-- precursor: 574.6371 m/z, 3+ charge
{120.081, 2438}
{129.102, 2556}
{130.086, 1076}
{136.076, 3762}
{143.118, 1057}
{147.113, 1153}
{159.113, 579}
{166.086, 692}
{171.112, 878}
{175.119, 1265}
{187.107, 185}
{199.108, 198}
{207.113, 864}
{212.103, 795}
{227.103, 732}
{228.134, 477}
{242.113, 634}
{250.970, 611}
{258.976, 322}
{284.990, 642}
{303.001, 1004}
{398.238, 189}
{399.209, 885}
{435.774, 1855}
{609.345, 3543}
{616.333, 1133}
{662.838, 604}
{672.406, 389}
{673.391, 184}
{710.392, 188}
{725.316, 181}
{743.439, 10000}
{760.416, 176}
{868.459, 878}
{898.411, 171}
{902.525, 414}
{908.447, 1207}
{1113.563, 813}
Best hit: LGLNPNSGTGTTPLHSR
Reliability: 0.99
Modified residues: none; Molecular formula: C72H120N24O25; Matched intensity: 23%; Cleavages seen: 8 of 16; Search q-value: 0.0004; Observed mass: 1720.889 Da
Peak assignments:
{120.081, 2438} (?)
{129.102, 2556} (?)
{130.086, 1076} (?)
{136.076, 3762} (?)
{143.118, 1057} (a2)
{147.113, 1153} (?)
{159.113, 579} (?)
{166.086, 692} (?)
{171.112, 878} (b2)
{175.119, 1265} (y1)
{187.107, 185} (?)
{199.108, 198} (?)
{207.113, 864} (?)
{212.103, 795} (?)
{227.103, 732} (?)
{228.134, 477} (?)
{242.113, 634} (?)
{250.970, 611} (?)
{258.976, 322} (?)
{284.990, 642} (?)
{303.001, 1004} (?)
{398.238, 189} (b4)
{399.209, 885} (y3)
{435.774, 1855} (?)
{609.345, 3543} (b6)
{616.333, 1133} (?)
{662.838, 604} (y13^2)
{672.406, 389} (?)
{673.391, 184} (?)
{710.392, 188} (y6)
{725.316, 181} (?)
{743.439, 10000} (?)
{760.416, 176} (?)
{868.459, 878} (y8)
{898.411, 171} (?)
{902.525, 414} (?)
{908.447, 1207} (?)
{1113.563, 813} (b12)

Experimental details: The biological source of the sample is Arabidopsis thaliana. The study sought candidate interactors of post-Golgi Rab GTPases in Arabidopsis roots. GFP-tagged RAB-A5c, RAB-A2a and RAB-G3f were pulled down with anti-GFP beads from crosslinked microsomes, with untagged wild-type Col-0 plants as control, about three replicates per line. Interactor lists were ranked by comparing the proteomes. Conditions of this sample: strain: Col-0; material: roots; treatment: naphthyl acetic acid; dose: 5 µM; time: 3 days after treatment (17 days growth); medium: 0.3x Murashige and Skoog, 1% sucrose, liquid; extract: anti-GFP co-immunoprecipitation of crosslinked microsomes. Digestion: trypsin. The data come from Q Exactive.